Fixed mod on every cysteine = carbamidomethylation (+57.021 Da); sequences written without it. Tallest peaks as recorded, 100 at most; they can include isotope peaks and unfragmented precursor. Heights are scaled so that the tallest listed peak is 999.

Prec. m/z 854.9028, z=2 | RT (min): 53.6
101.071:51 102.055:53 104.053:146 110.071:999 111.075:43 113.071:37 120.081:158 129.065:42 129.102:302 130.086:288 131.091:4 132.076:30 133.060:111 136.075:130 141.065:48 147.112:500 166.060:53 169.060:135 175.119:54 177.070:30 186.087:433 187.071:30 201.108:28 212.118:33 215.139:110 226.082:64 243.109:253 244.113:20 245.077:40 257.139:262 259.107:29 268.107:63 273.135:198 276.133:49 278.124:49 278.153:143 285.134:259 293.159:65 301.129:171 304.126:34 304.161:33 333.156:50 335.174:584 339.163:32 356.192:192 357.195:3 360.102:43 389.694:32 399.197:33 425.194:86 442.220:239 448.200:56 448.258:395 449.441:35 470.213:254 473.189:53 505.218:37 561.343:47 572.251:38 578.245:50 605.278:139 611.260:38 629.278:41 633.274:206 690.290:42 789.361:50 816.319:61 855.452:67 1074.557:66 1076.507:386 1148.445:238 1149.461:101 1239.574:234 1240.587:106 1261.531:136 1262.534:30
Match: GQFHYGVDDELIGMK (confidence 99%)
PTMs: none; Mass error: -0.9 ppm; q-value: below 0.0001; Observed mass: 1707.791 Da; Residues whose order the peaks leave open: G1-Q2, D8-E10
Peak identities:
101.07  Imm-Q
102.06  Imm-E
104.05  Imm-M
110.07  Imm-H
111.08  Imm-H M+1
120.08  Imm-F
129.10  y1-H2O
130.09  y1-NH3
136.08  Imm-Y
147.11  y1
169.06  b2-NH3
186.09  b2
245.08  int. DE
257.14  int. FH-CO
273.14  int. HY-CO
276.13  int. QF
278.15  y2
285.13  int. FH
301.13  int. HY
333.16  b3
335.17  y3
360.10  int. DDE
442.22  a4
448.26  y4
470.21  b4
473.19  int. DDEL
505.22  int. FHYG
561.34  y5
605.28  a5
633.27  b5
690.29  b6
789.36  b7
1076.51  y10
1148.45  b10
1239.57  y11
1240.59  y11 M+1
1261.53  b11
1262.53  b11 M+1

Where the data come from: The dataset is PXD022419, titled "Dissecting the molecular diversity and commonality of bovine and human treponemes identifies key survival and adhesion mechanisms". Sample details: material: cell pellet. Proteins were cut into peptides with trypsin. The instrument was Q Exactive.